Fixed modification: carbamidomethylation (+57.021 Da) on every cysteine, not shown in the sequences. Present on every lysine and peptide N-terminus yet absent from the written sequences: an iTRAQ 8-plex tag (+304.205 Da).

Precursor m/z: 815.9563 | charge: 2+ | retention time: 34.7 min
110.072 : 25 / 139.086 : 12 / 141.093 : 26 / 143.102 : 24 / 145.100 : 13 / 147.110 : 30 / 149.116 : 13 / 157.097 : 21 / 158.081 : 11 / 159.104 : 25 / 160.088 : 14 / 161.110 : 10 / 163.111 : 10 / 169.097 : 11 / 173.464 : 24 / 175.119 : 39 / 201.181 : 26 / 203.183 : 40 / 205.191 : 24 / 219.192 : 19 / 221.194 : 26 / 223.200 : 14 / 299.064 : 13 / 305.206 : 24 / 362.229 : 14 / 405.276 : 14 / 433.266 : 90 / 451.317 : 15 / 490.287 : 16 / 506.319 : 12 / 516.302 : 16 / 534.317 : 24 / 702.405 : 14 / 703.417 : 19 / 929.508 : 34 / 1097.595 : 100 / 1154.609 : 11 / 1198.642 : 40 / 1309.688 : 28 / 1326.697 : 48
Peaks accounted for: 175.119 is y1 +R, 703.417 is y7, 929.508 is y9 +PE, 1097.595 is y11 +PA, 1198.642 is y12 +T, 433.266 is b1 +Q, 534.317 is b2 +T, 702.405 is b4 +PA, 516.302 is b2-H2O, 405.276 is a1, 506.319 is a2, 169.097 is internal-PA
Ranked matches:
  QTPAPETVVSAAR - 90%
Modified residues: only the fixed ones; Formula: C63[13C]7H119N20[15N]O23; Theoretical neutral mass: 1629.8993 Da; Error: -0.8 ppm; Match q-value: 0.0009; Precursor neutral mass: 1629.898 Da

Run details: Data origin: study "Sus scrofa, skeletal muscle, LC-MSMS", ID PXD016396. In terms of species, the sample is from Sus scrofa domesticus. Experimental condition: run type: fraction series; strain: Duroc x Landrace x Large White crossbred; material: longissimus dorsi skeletal muscle; multiplexed diets: control (1.31% lysine), lysine deficiency (0.83% lysine), lysine rescue, pooled reference; fraction: 14. The digesting enzyme was trypsin. The mass spectrometer used was Orbitrap Fusion, with HCD as the fragmentation method.